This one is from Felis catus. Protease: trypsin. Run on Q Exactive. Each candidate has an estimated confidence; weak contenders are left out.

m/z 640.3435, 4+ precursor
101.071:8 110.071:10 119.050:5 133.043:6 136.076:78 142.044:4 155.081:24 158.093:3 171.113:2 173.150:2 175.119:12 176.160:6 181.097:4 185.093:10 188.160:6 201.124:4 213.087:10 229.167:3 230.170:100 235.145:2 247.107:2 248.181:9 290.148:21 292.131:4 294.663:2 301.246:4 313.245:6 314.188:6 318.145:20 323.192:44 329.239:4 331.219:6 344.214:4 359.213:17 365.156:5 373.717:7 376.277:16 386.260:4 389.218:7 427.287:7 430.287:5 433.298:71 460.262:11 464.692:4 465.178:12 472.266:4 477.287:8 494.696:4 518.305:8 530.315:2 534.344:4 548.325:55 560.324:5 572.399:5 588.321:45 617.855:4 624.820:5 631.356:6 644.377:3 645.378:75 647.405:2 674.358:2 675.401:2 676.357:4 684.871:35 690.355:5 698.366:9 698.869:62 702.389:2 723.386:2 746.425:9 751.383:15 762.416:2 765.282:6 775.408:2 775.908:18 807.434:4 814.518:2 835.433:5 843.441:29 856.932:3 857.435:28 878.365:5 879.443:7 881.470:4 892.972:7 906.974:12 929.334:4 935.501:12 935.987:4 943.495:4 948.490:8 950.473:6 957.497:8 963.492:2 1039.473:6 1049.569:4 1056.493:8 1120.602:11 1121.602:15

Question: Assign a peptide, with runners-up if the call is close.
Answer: (tmt)-ETQYQC(cam)K(tmt)PGYVTPDGK(tmt) (confidence 0.99)

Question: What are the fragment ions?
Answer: 101.071 is immonium Q, 133.043 is immonium C(cam), 136.076 is immonium Y, 155.081 is internal PG, 185.093 is internal PD-CO, 201.124 is internal VT, 213.087 is internal PD, 230.170 is whole tag, 292.131 is internal QY, 314.188 is y4-H2O^2, 318.145 is internal PGY, 323.192 is y4^2, 331.219 is a1, 359.213 is b1, 373.717 is y5^2, 376.277 is y1, 433.298 is y2, 460.262 is b2, 530.315 is y3-H2O, 548.325 is y3, 560.324 is a3, 588.321 is b3, 645.378 is y4, 675.401 is internal K(tmt)PGY, 690.355 is b7-NH3^2, 698.869 is b7^2, 723.386 is a4, 746.425 is y5, 751.383 is b4, 775.908 is b9^2, 857.435 is b10^2, 879.443 is b5, 906.974 is b11^2, 948.490 is b12-H2O^2, 957.497 is b12^2, 1039.473 is b6

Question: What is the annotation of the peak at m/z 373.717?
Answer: The peak at m/z 373.717 is assigned to y5^2, which represents the last 5 residues (TPDGK), charge 2+.

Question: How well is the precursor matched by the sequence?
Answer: Referenced to the computed m/z of 640.3437, the error is -0.2 ppm.

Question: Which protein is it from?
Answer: Sushi domain-containing protein (CFH, A0ABI7ZF47), residues 472 to 487.